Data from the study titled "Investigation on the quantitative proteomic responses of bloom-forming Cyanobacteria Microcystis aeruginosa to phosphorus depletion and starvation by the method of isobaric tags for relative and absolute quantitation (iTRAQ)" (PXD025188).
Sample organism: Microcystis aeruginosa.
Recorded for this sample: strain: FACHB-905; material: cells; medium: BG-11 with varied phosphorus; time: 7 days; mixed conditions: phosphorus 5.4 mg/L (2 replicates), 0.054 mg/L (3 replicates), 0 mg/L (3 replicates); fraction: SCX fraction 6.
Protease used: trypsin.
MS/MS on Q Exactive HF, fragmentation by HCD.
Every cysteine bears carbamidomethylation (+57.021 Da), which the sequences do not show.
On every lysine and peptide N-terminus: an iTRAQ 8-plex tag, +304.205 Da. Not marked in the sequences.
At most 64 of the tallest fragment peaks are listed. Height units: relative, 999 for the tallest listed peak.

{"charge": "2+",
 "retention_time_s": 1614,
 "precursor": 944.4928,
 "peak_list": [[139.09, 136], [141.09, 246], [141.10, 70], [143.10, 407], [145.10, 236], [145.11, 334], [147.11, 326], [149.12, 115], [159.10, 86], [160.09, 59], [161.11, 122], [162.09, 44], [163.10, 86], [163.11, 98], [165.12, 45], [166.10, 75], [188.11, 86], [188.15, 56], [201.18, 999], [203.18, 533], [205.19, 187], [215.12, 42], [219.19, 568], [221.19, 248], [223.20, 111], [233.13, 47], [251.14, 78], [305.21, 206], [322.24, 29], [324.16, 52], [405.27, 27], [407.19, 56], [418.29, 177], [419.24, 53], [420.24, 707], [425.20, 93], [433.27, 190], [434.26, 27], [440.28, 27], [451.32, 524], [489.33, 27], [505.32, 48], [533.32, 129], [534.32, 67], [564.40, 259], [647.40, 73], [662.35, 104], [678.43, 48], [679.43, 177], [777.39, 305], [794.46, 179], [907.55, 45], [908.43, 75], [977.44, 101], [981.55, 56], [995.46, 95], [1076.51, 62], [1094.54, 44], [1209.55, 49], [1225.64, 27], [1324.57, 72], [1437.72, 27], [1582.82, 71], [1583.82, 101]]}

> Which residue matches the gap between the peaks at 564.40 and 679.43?
Delta = 115.03; match: aspartate (D) (residue mass 115.03).

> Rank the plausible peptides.
DVEEMSVN(+0.98)DIK (confident, 99%)

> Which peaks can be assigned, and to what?
420.24 is b(1); 451.32 is y(1); 564.40 is y(2); 679.43 is y(3); 777.39 is b(4); 794.46 is y(4); 908.43 is b(5); 977.44 is b(6)-H2O; 995.46 is b(6); 1076.51 is b(7)-H2O; 1094.54 is b(7); 1209.55 is b(8); 1324.57 is b(9)

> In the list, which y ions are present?
y1, y2, y3 and y4.